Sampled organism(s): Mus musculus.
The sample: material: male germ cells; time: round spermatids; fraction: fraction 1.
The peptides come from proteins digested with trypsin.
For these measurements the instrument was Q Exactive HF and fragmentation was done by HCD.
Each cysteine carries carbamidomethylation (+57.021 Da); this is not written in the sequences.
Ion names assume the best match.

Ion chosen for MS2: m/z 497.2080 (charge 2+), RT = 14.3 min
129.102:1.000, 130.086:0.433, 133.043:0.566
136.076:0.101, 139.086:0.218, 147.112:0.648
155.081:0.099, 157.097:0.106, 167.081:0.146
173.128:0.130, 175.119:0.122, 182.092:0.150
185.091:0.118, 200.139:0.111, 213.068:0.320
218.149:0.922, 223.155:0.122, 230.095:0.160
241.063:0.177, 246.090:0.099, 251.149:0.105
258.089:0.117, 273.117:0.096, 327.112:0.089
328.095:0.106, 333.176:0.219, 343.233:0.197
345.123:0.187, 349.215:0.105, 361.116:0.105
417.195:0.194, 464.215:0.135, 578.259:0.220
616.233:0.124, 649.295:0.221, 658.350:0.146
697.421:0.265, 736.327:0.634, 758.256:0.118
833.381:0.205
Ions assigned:
* 129.102 = y1-H2O+
* 130.086 = y1-NH3+
* 133.043 = a1+
* 147.112 = y1+
* 157.097 = PS-CO internal
* 167.081 = PS-H2O internal
* 185.091 = PS internal
* 200.139 = y2-H2O+
* 218.149 = y2+
* 230.095 = a2+
* 246.090 = NM internal
* 258.089 = b2+
* 273.117 = SAN internal
* 327.112 = b3-H2O+
* 333.176 = y3+
* 345.123 = b3+
* 361.116 = NMD internal
* 417.195 = y8++
* 464.215 = y4+
* 578.259 = y5+
* 616.233 = PSANMD internal
* 649.295 = y6+
* 736.327 = y7+
* 758.256 = b7-H2O+
* 833.381 = y8+
Match: CPSANMDAK - confident, 99%
Formula: C38H64N12O15S2
Monoisotopic mass: 992.4056 Da
Error: -4.1 ppm
Explained intensity: 75%
Bonds covered: 8 of 8
From protein: SURP and G-patch domain-containing protein 2 (Sugp2, Q8CH09)
Location: 758-766
Protein's organism: Mus musculus
Stretches of unproven order: none